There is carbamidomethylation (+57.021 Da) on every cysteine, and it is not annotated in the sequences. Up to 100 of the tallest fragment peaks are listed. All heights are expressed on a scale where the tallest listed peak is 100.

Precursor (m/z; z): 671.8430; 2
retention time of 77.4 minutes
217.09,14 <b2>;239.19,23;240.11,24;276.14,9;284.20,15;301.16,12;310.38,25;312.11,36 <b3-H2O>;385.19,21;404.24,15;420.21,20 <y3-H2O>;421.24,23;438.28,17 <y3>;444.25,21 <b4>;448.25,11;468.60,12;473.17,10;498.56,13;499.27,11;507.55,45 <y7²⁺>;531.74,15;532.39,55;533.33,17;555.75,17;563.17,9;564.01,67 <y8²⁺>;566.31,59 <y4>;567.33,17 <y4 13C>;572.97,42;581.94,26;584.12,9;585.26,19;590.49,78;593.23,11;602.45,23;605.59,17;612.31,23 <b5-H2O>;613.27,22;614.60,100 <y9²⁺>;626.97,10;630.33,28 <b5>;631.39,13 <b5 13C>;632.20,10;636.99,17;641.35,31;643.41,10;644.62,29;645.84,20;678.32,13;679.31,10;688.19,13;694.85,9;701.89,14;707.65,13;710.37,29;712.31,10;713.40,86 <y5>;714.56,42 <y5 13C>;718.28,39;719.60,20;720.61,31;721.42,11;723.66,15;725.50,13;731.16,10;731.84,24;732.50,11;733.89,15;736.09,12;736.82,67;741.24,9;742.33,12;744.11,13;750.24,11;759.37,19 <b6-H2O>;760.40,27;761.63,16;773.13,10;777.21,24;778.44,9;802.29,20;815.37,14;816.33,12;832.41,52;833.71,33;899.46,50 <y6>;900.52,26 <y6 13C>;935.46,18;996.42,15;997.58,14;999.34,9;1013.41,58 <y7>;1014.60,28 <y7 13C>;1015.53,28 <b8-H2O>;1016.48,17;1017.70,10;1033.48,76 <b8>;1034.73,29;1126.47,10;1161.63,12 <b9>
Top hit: DTINWFKQKY
Match confidence: 99%
Next best: -
Formula: C64H91N15O17
Monoisotopic mass: 1341.6717 Da
Mass error: -0.2 ppm
Explained intensity: 38%
Bonds covered: 9 of 9
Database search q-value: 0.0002
Organism: Schizosaccharomyces pombe

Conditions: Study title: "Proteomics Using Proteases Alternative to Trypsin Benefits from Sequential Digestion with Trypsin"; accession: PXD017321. The material is from Schizosaccharomyces pombe OY26. Sample details: strain: oy26; material: whole cell lysate; extract: in-gel digest with AspN. Digestion enzyme: Asp-N. Fragmentation: CID; instrument: LTQ Orbitrap Elite. Fragments were measured at unit resolution, so match them within 0.5 m/z.